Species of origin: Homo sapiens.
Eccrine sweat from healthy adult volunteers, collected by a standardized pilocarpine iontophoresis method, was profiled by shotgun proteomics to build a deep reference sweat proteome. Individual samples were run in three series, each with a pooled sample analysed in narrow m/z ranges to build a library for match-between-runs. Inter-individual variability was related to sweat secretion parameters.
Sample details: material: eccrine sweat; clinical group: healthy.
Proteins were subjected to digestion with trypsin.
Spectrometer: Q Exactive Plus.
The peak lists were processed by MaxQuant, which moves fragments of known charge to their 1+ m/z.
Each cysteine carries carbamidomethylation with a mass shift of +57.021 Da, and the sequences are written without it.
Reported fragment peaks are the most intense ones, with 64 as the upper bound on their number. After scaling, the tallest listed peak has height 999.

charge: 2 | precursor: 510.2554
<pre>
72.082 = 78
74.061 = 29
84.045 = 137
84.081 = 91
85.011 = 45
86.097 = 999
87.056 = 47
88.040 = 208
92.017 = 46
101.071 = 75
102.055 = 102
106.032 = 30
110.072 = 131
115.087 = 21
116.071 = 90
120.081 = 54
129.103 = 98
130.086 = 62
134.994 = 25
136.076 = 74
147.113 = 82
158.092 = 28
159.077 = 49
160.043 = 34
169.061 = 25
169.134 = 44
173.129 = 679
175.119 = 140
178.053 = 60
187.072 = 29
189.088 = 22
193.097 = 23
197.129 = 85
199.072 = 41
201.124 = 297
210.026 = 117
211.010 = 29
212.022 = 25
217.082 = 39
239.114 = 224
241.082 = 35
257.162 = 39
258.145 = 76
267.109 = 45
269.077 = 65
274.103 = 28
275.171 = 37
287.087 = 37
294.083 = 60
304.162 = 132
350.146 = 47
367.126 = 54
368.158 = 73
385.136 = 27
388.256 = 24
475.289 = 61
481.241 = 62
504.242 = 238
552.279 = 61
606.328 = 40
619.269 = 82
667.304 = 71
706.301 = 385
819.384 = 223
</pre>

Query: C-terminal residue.
Arginine, written R.

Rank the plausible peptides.
SLISDAEER, probability 0.99

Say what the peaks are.
175.119 y1+ +R; 304.162 y2+ +E; 504.242 y4+ +AE; 619.269 y5+ +D; 706.301 y6+ +S; 819.384 y7+ +I; 201.124 b2+ +SL; 158.092 y1-NH3+; 173.129 a2+; 159.077 int DA-CO; 187.072 int DA; 274.103 int SDA; 84.045 imm E-H2O; 86.097 imm L/I; 88.040 imm D; 102.055 imm E

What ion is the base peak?
m/z: 86.097 | Ion: imm L/I | Description: the immonium ion of leucine or isoleucine

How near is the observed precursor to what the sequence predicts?
Theory gives m/z 510.2538; the error is then +3.1 ppm.

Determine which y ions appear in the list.
y1, y2, y4, y5, y6 and y7.

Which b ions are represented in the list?
b2.